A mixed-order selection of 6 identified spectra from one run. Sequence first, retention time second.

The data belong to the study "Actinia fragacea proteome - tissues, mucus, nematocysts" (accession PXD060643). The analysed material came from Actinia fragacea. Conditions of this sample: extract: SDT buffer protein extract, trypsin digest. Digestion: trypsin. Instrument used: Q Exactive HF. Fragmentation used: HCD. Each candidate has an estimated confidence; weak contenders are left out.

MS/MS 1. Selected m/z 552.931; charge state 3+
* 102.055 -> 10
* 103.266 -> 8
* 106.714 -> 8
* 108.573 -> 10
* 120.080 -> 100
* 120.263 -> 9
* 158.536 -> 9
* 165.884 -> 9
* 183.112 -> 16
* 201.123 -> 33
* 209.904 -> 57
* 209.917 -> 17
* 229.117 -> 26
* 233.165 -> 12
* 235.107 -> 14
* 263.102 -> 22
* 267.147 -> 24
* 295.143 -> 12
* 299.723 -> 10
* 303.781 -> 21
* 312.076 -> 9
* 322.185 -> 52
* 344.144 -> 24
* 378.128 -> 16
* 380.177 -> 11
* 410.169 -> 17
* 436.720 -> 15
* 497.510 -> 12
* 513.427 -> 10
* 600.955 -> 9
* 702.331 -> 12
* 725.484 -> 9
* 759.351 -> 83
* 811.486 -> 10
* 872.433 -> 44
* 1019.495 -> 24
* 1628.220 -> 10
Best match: LDDFFFIGGAHDFR, probability 0.99
Fragment ions: imm F = 120.080, a2+ = 201.123, b2+ = 229.117, internal DF-CO = 235.107, internal DF = 263.102, internal FF-CO = 267.147, internal FF = 295.143, y2+ = 322.185, b3+ = 344.144, internal DDF = 378.128, y7++ = 380.177, internal DFF = 410.169, y8++ = 436.720, y6+ = 702.331, y7+ = 759.351, y8+ = 872.433, y9+ = 1019.495
tR = 66.5 min

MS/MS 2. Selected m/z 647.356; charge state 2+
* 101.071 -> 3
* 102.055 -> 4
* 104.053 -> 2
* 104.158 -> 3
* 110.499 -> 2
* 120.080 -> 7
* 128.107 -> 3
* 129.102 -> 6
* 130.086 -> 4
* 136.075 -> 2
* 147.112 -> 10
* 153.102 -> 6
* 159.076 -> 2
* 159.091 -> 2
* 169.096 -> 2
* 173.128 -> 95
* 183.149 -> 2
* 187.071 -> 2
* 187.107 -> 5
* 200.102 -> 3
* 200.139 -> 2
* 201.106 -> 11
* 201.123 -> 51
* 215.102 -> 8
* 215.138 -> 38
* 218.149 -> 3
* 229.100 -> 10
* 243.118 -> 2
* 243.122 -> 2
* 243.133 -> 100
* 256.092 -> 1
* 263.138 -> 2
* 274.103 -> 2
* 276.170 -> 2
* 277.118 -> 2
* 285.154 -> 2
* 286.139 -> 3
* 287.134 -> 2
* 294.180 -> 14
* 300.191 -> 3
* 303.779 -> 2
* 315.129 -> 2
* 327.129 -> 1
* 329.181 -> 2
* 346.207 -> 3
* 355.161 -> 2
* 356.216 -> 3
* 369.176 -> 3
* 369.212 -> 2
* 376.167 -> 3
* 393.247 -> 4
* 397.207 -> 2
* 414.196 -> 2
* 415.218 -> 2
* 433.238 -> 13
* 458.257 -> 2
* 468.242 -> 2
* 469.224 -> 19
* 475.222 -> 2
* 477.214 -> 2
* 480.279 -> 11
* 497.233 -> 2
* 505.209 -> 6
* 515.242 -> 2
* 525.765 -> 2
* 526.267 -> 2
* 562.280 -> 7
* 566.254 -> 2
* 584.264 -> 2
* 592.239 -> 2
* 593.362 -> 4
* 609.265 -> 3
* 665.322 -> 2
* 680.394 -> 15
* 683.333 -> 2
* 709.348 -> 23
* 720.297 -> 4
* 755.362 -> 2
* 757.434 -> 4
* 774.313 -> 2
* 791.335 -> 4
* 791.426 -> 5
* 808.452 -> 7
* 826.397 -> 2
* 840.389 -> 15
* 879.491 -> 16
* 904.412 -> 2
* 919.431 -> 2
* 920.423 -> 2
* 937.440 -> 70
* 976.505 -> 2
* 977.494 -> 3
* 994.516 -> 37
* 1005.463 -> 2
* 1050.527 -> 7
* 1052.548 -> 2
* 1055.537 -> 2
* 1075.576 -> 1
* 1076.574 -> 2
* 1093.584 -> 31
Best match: SIVDAQSLSVFK, probability 0.99
Fragment ions: imm Q = 101.071, imm F = 120.080, y1-H2O+ = 129.102, y1-NH3+ = 130.086, y1+ = 147.112, internal DA-CO = 159.076, internal SV-H2O = 169.096, a2+ = 173.128, internal DA = 187.071, internal SV = 187.107, internal AQ = 200.102, b2+ = 201.123, internal VD = 215.102, y2-H2O+ = 276.170, internal VDA = 286.139, internal AQS = 287.134, y2+ = 294.180, b3+ = 300.191, internal DAQ = 315.129, internal QSL = 329.181, y3+ = 393.247, b4-H2O+ = 397.207, internal VDAQ = 414.196, b4+ = 415.218, b5-H2O+ = 468.242, y4+ = 480.279, y5+ = 593.362, y6+ = 680.394, b7-H2O+ = 683.333, y7-NH3+ = 791.426, y7+ = 808.452, y8+ = 879.491, y9-H2O+ = 976.505, y9-NH3+ = 977.494, y9+ = 994.516, y10-H2O+ = 1075.576, y10+ = 1093.584
tR = 55.9 min

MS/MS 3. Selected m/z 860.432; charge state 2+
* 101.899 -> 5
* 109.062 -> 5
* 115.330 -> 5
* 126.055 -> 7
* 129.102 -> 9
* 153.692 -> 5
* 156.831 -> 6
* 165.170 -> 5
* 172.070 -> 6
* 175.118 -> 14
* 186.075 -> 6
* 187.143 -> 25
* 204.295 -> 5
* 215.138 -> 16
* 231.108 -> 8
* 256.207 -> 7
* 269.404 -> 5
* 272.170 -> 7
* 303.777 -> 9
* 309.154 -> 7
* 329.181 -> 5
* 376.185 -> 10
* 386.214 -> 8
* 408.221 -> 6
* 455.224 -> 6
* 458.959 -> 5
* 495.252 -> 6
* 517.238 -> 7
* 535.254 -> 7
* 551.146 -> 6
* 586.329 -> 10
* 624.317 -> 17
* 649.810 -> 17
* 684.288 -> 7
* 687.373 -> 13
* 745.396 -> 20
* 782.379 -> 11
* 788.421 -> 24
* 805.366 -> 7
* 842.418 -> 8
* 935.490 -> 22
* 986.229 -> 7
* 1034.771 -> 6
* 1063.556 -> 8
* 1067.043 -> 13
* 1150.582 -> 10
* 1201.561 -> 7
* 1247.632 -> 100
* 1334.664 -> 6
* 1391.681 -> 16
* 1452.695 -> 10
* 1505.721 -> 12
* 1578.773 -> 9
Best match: TLNGSPSQFTTSINPR, probability 0.99
Fragment ions: internal NG = 172.070, y1+ = 175.118, a2+ = 187.143, b2+ = 215.138, y2+ = 272.170, b3+ = 329.181, y3+ = 386.214, b5-H2O+ = 455.224, y5+ = 586.329, y11++ = 624.317, y6+ = 687.373, y7+ = 788.421, y8+ = 935.490, y9+ = 1063.556, y10+ = 1150.582, y11+ = 1247.632, b13+ = 1334.664, y13+ = 1391.681, y14+ = 1505.721
tR = 41.4 min

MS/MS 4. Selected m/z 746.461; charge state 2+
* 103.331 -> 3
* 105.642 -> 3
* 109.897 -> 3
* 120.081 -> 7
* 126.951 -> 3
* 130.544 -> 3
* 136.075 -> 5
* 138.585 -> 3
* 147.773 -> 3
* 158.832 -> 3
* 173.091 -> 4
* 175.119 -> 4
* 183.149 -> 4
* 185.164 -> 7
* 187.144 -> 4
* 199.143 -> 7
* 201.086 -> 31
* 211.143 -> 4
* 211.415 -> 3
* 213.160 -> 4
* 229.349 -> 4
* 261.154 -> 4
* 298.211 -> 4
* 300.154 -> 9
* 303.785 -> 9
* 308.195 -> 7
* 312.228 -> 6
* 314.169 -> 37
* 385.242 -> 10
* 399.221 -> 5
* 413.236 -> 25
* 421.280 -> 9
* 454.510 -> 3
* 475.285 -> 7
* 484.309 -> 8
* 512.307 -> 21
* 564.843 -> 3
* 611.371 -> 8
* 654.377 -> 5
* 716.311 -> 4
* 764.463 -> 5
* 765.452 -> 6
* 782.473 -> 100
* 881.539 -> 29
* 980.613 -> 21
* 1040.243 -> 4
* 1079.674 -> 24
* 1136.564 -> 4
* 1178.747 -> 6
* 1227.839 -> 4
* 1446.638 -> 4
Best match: AELVVVVPPIITNK, probability 0.99
Fragment ions: a2+ = 173.091, internal PI-CO = 183.149, internal LV-CO = 185.164, internal VV = 199.143, b2+ = 201.086, internal PI = 211.143, internal LV = 213.160, y2+ = 261.154, internal VVV = 298.211, internal PPI = 308.195, internal LVV = 312.228, b3+ = 314.169, a4+ = 385.242, b4+ = 413.236, internal PPII = 421.280, y4+ = 475.285, a5+ = 484.309, b5+ = 512.307, b6+ = 611.371, y7-H2O+ = 764.463, y7-NH3+ = 765.452, y7+ = 782.473, y8+ = 881.539, y9+ = 980.613, y10+ = 1079.674, y11+ = 1178.747
tR = 66.6 min

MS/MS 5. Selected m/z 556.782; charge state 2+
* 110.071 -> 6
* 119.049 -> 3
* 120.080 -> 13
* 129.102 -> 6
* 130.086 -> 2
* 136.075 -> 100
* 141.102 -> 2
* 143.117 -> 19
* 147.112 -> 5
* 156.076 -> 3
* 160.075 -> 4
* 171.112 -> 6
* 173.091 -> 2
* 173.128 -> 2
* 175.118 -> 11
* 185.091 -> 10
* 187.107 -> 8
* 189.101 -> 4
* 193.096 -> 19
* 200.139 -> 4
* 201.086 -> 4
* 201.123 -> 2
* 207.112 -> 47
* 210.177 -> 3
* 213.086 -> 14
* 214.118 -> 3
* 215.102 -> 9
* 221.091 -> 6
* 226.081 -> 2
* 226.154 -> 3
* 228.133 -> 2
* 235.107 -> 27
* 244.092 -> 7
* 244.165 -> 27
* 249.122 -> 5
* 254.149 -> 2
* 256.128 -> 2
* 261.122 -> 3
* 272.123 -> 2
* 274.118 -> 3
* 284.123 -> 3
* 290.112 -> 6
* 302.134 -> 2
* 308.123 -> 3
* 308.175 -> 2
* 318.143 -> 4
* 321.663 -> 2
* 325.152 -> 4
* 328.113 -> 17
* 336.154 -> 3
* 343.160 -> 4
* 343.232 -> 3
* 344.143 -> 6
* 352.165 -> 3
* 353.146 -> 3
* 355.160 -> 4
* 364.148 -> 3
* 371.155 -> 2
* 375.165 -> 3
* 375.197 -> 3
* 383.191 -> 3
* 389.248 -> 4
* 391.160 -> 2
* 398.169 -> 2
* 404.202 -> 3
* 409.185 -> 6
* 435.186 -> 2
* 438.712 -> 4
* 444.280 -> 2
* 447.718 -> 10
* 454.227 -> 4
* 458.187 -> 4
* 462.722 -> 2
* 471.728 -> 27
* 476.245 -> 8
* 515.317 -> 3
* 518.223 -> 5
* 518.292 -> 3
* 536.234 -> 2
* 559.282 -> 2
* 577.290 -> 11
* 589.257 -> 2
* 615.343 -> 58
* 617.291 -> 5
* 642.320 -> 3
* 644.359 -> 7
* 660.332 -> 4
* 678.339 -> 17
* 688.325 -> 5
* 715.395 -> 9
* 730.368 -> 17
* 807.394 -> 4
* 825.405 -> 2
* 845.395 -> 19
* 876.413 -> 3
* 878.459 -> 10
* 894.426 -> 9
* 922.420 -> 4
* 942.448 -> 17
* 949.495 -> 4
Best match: AVPDDPETLR, probability 0.99
Fragment ions: a2+ = 143.117, b2+ = 171.112, y1+ = 175.118, y5++ = 308.175, internal PDD = 328.113, b4+ = 383.191, y3+ = 389.248, y8-H2O++ = 462.722, y8++ = 471.728, y4+ = 518.292, y5+ = 615.343, y6+ = 730.368, y7+ = 845.395, y8+ = 942.448
tR = 27.4 min

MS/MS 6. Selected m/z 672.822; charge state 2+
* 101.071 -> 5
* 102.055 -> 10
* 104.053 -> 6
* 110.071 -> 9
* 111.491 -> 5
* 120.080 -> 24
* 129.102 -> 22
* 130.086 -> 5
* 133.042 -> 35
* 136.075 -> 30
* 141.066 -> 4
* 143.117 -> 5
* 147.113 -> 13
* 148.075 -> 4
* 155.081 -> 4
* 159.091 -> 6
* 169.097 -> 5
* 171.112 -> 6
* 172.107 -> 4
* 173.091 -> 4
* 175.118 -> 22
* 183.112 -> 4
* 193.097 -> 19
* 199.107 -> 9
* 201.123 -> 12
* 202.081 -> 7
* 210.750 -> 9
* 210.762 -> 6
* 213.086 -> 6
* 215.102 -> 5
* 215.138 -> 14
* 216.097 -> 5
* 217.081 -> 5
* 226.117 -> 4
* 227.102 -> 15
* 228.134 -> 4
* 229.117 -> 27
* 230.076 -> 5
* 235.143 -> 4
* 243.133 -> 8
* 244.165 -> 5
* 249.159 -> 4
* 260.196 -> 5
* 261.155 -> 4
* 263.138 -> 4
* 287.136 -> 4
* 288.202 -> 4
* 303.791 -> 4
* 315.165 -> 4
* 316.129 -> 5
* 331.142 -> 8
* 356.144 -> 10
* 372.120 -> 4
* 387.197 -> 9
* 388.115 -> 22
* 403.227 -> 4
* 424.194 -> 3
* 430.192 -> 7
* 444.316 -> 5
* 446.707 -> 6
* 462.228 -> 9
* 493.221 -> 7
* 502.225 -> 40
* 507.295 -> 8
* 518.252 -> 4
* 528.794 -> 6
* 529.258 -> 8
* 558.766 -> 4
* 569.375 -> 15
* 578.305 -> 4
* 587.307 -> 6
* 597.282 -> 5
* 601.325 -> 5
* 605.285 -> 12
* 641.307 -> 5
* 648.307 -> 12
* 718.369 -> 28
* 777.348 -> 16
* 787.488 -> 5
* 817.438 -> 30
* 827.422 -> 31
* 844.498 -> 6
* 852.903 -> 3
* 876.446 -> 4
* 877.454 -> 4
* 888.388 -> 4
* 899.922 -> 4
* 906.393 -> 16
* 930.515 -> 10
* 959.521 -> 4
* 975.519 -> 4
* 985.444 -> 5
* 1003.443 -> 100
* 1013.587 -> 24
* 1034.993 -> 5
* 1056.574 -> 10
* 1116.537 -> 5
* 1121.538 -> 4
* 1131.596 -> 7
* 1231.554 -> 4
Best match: IDIPEEWTGER, probability 0.99
Fragment ions: imm E = 102.055, imm W = 159.091, y1+ = 175.118, a2+ = 201.123, b2+ = 229.117, y2-NH3+ = 287.136, internal PEE = 356.144, y4+ = 462.228, y8-H2O++ = 493.221, y8++ = 502.225, y9++ = 558.766, y5+ = 648.307, y6+ = 777.348, y7-H2O+ = 888.388, y7+ = 906.393, y8+ = 1003.443, y10+ = 1231.554
tR = 51.2 min